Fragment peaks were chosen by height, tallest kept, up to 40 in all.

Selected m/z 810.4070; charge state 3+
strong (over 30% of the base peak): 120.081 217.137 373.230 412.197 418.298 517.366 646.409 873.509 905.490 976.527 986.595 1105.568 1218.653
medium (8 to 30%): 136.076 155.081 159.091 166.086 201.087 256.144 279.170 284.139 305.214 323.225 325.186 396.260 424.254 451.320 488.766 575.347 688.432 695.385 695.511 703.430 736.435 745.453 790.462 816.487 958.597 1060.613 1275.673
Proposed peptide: [TMTpro]-IVEGSDAEIGM[Oxidation]SPWQVMLF 0.45; else [TMTpro]-IVEGSDAEIGMSPWQVM[Oxidation]LF 0.25; else [TMTpro]-IVEGSDAEIGMSP[Oxidation]WQVMLF 0.15; else [TMTpro]-IVEGSDAEIGMSPW[Oxidation]QVMLF 0.10
The peaks do not settle the modification site.
From protein: Prothrombin (F2, P00734)
Taxon: Homo sapiens
Measured neutral mass: 2428.199 Da
Assignments (top candidate): b8 = 1105.57; b6 = 905.49; b2 = 517.37; immonium F = 120.08; b1 = 418.30; internal-PWQ = 412.20; b3 = 646.41; b7 = 976.53; b9 = 1218.65; y2 = 279.17; internal-PW = 284.14; b4 = 703.43; immonium W = 159.09; y1 = 166.09; internal-PW-CO = 256.14; b10 = 1275.67; tag ion = 305.21; b5 = 790.46; internal-AE = 201.09

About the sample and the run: Derived from Homo sapiens. Digest: trypsin. For these measurements the instrument was Orbitrap Exploris 480 and fragmentation was done by HCD.